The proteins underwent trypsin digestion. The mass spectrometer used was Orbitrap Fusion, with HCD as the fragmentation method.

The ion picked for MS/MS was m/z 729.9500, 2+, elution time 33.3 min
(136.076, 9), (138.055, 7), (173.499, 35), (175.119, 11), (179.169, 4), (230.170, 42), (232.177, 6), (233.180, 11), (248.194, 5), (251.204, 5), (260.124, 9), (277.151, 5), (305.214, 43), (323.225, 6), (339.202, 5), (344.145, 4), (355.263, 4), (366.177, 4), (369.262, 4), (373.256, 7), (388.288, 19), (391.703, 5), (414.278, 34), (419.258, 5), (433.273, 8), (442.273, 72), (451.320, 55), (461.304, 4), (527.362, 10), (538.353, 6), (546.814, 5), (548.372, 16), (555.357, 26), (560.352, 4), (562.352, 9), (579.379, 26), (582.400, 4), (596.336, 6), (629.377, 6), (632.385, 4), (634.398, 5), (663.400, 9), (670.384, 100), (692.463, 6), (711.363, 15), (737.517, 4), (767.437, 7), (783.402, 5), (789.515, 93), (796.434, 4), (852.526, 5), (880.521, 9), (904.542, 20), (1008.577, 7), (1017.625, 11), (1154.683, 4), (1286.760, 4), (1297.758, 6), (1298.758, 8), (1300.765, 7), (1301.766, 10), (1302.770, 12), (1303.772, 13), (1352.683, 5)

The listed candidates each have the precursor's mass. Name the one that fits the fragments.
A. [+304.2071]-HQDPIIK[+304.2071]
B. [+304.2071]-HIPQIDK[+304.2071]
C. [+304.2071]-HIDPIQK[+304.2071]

[+304.2071]-HIDPIQK[+304.2071], labeled C. b and y ions matched: 5 for A, 6 for B and 12 for C.

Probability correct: 99%
Assignments: intact tag 305.21; PIQ internal 339.20; a1 414.28; b1 442.27; y1 451.32; a2 527.36; b2 555.36; y2-NH3 562.35; y2 579.38; b3 670.38; y3 692.46; b4 767.44; y4 789.52; a5 852.53; b5 880.52; y5 904.54; b6 1008.58; y6 1017.63